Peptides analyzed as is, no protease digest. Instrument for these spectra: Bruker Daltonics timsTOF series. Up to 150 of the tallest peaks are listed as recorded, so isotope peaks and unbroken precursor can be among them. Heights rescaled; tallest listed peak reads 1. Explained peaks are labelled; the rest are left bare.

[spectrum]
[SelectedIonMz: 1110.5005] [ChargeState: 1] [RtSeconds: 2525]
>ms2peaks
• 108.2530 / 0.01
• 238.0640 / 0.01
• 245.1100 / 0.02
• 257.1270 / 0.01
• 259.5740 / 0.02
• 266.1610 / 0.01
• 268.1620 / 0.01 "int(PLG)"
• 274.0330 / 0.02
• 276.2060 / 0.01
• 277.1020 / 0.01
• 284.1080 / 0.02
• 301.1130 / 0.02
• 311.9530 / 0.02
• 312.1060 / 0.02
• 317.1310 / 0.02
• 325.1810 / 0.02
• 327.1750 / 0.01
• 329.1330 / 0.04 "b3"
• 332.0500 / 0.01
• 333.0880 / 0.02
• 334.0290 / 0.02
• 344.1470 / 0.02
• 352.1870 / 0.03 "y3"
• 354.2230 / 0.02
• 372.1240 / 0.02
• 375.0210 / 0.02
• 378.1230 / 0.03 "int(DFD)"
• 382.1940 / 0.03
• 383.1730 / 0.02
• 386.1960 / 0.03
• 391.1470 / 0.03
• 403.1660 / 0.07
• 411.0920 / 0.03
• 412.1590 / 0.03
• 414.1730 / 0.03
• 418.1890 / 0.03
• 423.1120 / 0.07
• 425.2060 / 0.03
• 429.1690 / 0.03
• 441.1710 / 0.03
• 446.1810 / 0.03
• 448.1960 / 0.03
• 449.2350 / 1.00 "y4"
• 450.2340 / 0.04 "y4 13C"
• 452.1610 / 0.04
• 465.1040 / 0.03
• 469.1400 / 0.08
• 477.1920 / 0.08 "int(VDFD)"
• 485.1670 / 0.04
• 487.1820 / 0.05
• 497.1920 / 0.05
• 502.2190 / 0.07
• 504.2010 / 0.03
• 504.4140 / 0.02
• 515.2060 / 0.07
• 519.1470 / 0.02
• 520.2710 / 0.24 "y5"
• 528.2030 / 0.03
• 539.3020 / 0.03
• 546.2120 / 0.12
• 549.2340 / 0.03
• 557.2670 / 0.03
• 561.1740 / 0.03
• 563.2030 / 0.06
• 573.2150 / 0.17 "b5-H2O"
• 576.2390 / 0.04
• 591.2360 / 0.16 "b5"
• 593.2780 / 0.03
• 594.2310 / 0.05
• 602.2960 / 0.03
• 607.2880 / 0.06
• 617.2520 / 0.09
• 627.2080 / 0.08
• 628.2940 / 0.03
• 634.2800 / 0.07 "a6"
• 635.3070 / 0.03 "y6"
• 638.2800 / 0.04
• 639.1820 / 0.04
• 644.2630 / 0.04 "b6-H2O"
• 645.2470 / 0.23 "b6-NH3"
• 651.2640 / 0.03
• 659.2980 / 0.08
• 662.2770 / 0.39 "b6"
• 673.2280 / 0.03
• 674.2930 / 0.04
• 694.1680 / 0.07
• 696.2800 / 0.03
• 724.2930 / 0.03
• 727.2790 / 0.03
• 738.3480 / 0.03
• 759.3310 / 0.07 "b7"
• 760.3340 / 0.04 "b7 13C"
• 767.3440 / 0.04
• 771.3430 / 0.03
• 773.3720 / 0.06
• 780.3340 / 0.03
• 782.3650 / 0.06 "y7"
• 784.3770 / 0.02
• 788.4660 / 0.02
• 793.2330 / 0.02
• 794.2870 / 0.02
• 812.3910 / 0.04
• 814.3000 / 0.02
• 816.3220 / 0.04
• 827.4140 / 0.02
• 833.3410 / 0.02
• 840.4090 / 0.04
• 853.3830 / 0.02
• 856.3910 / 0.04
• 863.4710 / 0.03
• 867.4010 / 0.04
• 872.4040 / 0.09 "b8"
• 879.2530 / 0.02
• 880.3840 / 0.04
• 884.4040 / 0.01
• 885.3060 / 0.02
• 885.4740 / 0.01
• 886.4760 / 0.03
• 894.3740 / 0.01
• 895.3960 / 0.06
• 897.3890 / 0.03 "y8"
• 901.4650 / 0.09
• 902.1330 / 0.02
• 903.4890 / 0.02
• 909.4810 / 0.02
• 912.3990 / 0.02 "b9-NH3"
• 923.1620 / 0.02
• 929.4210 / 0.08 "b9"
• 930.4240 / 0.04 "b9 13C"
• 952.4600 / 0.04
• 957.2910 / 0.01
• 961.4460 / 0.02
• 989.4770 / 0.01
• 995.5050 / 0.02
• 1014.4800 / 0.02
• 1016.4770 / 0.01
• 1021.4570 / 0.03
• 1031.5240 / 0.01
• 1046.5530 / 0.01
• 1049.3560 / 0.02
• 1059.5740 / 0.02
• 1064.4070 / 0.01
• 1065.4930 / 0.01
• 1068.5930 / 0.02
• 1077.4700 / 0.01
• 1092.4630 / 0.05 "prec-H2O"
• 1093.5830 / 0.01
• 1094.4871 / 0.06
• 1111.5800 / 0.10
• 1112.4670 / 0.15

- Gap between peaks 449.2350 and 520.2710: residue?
  gap=71.0360; residue=alanine (A); residue mass=71.0371

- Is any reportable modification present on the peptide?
  No, none to report.

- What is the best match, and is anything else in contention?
  NVDFDAPLGY (0.99)